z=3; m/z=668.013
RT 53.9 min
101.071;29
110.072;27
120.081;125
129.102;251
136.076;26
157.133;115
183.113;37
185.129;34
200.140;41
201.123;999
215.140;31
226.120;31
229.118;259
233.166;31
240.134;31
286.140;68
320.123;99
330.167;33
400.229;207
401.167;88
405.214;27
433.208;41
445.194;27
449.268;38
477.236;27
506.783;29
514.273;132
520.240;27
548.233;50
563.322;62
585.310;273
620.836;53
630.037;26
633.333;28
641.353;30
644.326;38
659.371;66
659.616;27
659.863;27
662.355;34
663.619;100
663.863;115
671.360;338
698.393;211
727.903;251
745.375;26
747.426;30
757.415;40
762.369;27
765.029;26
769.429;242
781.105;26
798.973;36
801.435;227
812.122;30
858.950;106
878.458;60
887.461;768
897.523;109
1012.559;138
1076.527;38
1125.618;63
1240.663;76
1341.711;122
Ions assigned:
m/z 400.229: y4
m/z 514.273: y5 +N
m/z 585.310: y6 +A
m/z 698.393: y7 +I
m/z 769.429: y8 +A
m/z 897.523: y9 +K
m/z 449.268: y9^2
m/z 1012.559: y10 +D
m/z 506.783: y10^2
m/z 563.322: y11^2 +L
m/z 1240.663: y12 +D
m/z 620.836: y12^2
m/z 1341.711: y13 +T
m/z 671.360: y13^2
m/z 727.903: y14^2 +I
m/z 801.435: y15^2 +F
m/z 858.950: y16^2 +D
m/z 887.461: y17^2 +G
m/z 229.118: b2 +DL
m/z 286.140: b3 +G
m/z 401.167: b4 +D
m/z 548.233: b5 +F
m/z 762.369: b7 +IT
m/z 662.355: y13-H2O^2
m/z 878.458: y17-H2O^2
m/z 201.123: a2
m/z 520.240: a5
m/z 157.133: int(AI-CO)
m/z 185.129: int(AI)
m/z 200.140: int(KA)
m/z 215.140: int(IT)
m/z 226.120: int(PAG)
m/z 320.123: int(GDF)
m/z 330.167: int(ITD)
m/z 433.208: int(LGDF)
m/z 445.194: int(TDLD)
m/z 477.236: int(DFIT)
m/z 120.081: immonium F
Putative IDs:
- DLGDFITDLDKAIANPAGR 0.99
PTMs: none; Monoisotopic mass: 2001.0167 Da; Explained intensity: 82%; Bonds covered: 14 of 18; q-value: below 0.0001; Protein: Serine/threonine protein kinase (Amuc_0196, B2UM91); Residues: 246-264; Taxon: Akkermansia muciniphila; Neutral mass: 2001.017 Da; Order taken from the database: D1-L2, P16-R19

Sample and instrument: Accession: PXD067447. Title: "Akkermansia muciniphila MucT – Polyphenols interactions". Source species: Akkermansia muciniphila ATCC BAA-835. Sample details: strain: MucT (ATCC BAA-835); material: cells; medium: basal medium; treatment: vehicle control; time: 21 h. Cleaved with trypsin. Instrument: Orbitrap Exploris 480, HCD.